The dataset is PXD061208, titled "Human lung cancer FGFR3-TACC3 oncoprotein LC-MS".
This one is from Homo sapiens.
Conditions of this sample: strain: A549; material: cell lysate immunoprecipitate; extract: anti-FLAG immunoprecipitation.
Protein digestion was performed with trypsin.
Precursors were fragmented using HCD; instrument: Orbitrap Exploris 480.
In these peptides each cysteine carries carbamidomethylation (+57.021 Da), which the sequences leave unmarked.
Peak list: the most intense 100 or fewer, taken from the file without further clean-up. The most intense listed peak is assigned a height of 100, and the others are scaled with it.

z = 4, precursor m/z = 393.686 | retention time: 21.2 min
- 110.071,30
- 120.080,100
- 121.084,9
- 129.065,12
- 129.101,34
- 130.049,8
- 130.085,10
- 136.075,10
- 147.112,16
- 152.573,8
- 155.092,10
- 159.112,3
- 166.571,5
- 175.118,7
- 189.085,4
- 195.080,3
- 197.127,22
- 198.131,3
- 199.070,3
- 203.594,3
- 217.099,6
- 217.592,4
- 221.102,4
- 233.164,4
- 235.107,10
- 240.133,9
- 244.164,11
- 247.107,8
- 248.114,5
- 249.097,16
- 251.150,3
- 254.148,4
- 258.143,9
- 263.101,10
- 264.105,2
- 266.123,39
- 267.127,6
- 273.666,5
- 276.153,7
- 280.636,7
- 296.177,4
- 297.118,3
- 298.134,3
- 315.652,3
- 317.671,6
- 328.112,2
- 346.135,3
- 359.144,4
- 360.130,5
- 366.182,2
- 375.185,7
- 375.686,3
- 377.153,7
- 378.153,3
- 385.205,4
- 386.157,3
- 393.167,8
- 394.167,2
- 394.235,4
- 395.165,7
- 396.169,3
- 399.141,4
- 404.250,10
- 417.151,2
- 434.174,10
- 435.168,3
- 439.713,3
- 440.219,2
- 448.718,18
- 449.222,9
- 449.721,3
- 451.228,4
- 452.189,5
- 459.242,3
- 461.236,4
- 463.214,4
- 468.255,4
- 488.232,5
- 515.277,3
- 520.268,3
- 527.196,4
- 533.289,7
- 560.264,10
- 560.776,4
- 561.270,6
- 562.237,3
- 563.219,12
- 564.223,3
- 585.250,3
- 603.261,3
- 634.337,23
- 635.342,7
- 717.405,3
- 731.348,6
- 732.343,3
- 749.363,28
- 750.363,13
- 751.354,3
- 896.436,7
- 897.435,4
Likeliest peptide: HQE(-18.01)GEIFDTEKEK
Chance of being right: 80%
Runners-up: HQEGE(-18.01)IFDTEKEK [10%]
Positional isomers that this scan does not fully resolve.
Organism: Homo sapiens
Ions assigned (top candidate):
mz,ion
147.112,y1
276.153,y2
404.250,y3
533.289,y4
634.337,y5
317.671,y5²⁺
749.363,y6
375.185,y6²⁺
896.436,y7
448.718,y7²⁺
266.123,b2
377.153,b3
189.085,b3²⁺
434.174,b4
217.592,b4²⁺
563.219,b5
129.101,y1-H2O
130.085,y1-NH3
258.143,y2-H2O
515.277,y4-H2O
731.348,y6-H2O
732.343,y6-NH3
366.182,y6-H2O²⁺
439.713,y7-H2O²⁺
560.776,y9-H2O²⁺
248.114,b2-H2O
249.097,b2-NH3
359.144,b3-H2O
360.130,b3-NH3
417.151,b4-NH3
235.107,int. FD-CO
263.101,int. FD
297.118,int. QE(-18.01)G
488.232,int. TEKE
110.071,imm(H)
120.080,imm(F)
121.084,imm(F) 13C
264.105,int. FD 13C
267.127,b2 13C
375.686,y6²⁺ 13C
378.153,b3 13C
440.219,y7-H2O²⁺ 13C
449.222,y7²⁺ 13C
449.721,y7²⁺ 13C2
564.223,b5 13C
635.342,y5 13C
750.363,y6 13C
897.435,y7 13C